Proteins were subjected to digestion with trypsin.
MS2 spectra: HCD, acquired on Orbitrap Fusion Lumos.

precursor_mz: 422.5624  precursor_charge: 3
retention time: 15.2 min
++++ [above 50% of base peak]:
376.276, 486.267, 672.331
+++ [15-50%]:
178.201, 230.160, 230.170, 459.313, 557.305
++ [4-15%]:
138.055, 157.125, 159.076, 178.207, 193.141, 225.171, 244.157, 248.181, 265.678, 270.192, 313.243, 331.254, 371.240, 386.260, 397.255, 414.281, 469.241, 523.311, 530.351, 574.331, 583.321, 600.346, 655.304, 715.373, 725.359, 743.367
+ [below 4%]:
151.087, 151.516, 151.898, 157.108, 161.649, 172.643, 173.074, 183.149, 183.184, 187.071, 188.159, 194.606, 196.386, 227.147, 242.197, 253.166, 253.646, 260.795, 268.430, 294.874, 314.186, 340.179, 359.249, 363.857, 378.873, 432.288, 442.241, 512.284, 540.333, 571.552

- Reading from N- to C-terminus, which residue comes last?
  Residue: lysine (K).

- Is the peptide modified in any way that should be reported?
  Yes, the peptide is modified: oxidation on M8 and a TMT 6/10/11-plex tag on K9.

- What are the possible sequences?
  #1 RLTDADAM[Oxidation]K[TMT6plex] 99%

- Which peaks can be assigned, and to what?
  y1 (376.276), y2 (523.311), b2 (270.192), b3 (371.240), b4 (486.267), b5 (557.305), b6 (672.331), b7 (743.367), y1-NH3 (359.249), y2-CH4SO (459.313), y2-NH3^2+ (253.646), y3-CH4SO (530.351), b2-NH3 (253.166), b4-NH3 (469.241), b6-NH3 (655.304), b7-H2O (725.359), a2 (242.197), a7 (715.373), internal DA-CO (159.076), internal DA (187.071), tag ion (230.170)

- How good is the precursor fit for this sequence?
  Compared with the calculated m/z (422.5622), the error amounts to +0.4 ppm.

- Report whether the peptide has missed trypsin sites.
  1 skipped, after R1.